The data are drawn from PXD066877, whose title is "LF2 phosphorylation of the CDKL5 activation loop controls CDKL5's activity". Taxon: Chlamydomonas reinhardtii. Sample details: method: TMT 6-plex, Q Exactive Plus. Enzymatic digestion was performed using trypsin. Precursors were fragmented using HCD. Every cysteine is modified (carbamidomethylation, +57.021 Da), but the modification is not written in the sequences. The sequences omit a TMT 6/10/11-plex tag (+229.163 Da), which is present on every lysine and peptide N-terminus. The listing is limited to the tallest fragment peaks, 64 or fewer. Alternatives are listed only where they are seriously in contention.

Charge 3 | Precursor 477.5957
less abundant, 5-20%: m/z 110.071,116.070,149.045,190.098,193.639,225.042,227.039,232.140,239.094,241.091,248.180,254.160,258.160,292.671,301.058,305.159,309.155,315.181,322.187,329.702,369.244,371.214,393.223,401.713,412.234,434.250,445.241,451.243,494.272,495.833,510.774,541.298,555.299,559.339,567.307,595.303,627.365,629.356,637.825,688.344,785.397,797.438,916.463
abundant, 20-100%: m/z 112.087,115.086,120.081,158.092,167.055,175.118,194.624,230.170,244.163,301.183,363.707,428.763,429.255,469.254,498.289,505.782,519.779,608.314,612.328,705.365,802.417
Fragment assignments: y1 +R (175.118), y2 +F (322.187), y3 +A (393.223), y4 +T (494.272), y5 +N (608.314), y6 +P (705.365), y7 +P (802.417), y7^2 (401.713), y8 +N (916.463), b1^2 +R (193.639), b2^2 +E (258.160), b3 +N (629.356), b3^2 (315.181), b4^2 +P (363.707), b5^2 +P (412.234), b6^2 +N (469.254), b7^2 +T (519.779), b8^2 +A (555.299), y1-17 (158.092), y2-17 (305.159), y6-17 (688.344), y7-17 (785.397), b2-17 (498.289), b3-17 (612.328), b7-18^2 (510.774), internal NPP (309.155), imm. R-17 (112.087), imm. F (120.081), intact tag (230.170)
Leading candidate: RENPPNTAFR
Probability correct: 0.99
Explained intensity: 52% | Cleavages seen: 9 of 9 | Protein: Parkin-co-regulated gene product (PACRG, B1B601) | Residues: 113-122 | Organism: Chlamydomonas reinhardtii | Order not fixed by the main ion series: none